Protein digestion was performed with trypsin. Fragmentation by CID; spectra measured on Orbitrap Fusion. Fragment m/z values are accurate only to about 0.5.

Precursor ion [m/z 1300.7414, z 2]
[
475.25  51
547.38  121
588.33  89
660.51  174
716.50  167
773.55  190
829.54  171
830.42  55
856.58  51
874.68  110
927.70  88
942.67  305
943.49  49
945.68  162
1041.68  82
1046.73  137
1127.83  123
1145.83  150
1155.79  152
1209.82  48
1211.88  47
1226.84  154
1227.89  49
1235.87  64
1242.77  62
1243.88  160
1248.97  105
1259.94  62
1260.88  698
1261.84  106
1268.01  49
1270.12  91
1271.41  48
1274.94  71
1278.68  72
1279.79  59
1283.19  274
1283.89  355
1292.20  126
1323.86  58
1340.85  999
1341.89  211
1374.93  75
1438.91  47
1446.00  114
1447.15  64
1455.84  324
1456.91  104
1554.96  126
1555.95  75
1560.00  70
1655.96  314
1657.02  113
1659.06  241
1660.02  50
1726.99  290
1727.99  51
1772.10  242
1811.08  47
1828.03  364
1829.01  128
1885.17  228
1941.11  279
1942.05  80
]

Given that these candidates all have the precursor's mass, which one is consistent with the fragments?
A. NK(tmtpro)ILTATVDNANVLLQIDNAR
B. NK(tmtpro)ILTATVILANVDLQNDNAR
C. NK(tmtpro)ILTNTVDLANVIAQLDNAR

Answer: A, NK(tmtpro)ILTATVDNANVLLQIDNAR.

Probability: 99%
Fragment matches: 475.25 y4, 547.38 b2, 588.33 y5, 660.51 b3, 716.50 y6, 773.55 b4, 829.54 y7, 830.42 y7 M+1, 856.58 b5-H2O, 874.68 b5, 927.70 b6-H2O, 942.67 y8, 943.49 y8 M+1, 945.68 b6, 1041.68 y9, 1046.73 b7, 1127.83 b8-H2O, 1145.83 b8, 1155.79 y10, 1209.82 y11-NH3, 1226.84 y11, 1227.89 y11 M+1, 1242.77 b9-H2O, 1243.88 b9-NH3 or y20++, 1260.88 b9, 1261.84 b9 M+1, 1323.86 y12-NH3, 1340.85 y12, 1341.89 y12 M+1, 1374.93 b10, 1438.91 y13-NH3, 1446.00 b11, 1447.15 b11 M+1, 1455.84 y13, 1456.91 y13 M+1, 1554.96 y14, 1555.95 y14 M+1, 1560.00 b12, 1655.96 y15, 1657.02 y15 M+1, 1659.06 b13, 1660.02 b13 M+1, 1726.99 y16, 1727.99 y16 M+1, 1772.10 b14, 1811.08 y17-NH3, 1828.03 y17, 1829.01 y17 M+1, 1885.17 b15, 1941.11 y18, 1942.05 y18 M+1